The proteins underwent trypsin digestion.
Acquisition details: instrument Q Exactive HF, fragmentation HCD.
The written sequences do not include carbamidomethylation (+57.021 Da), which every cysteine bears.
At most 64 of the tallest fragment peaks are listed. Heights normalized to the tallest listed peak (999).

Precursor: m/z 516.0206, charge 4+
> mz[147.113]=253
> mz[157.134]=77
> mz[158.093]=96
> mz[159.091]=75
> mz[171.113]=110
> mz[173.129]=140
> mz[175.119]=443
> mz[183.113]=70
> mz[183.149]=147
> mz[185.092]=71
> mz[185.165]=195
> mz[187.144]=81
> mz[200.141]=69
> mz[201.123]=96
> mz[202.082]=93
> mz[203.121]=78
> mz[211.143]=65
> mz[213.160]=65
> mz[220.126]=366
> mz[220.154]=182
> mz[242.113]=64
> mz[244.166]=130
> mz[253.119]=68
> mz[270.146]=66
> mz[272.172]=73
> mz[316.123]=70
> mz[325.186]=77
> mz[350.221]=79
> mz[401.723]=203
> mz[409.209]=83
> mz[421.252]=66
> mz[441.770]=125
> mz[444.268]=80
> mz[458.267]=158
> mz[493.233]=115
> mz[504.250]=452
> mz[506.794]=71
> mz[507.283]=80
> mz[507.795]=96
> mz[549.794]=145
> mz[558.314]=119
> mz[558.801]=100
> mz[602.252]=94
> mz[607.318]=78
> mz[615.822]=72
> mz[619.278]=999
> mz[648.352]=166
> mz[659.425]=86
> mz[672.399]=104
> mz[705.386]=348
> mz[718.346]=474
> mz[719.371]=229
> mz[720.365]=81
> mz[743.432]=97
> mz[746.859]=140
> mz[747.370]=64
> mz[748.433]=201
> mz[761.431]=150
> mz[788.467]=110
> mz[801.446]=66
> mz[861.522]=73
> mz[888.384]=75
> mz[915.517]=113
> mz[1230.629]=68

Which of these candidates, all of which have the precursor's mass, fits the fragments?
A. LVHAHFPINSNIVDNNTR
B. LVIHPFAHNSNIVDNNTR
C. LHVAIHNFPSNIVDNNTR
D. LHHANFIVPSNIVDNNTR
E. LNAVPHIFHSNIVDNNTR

A, LVHAHFPINSNIVDNNTR. Matches among the b and y ions: 15 for A, 10 for B, 9 for C, 8 for D and 7 for E.

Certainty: 99%
Ions assigned:
158.093	y1-NH3
175.119	y1
183.149	internal-PI-CO
185.165	a2
202.082	internal-NS
211.143	internal-PI
213.160	b2
316.123	internal-NSN
325.186	internal-PIN
350.221	b3
401.723	b7++
421.252	b4
458.267	b8++
493.233	internal-HAHF
504.250	y4
549.794	b10-H2O++
558.314	b5
558.801	b10++
602.252	y5-NH3
607.318	b11-NH3++
615.822	b11++
619.278	y5
705.386	b6
718.346	y6
915.517	b8
1230.629	b11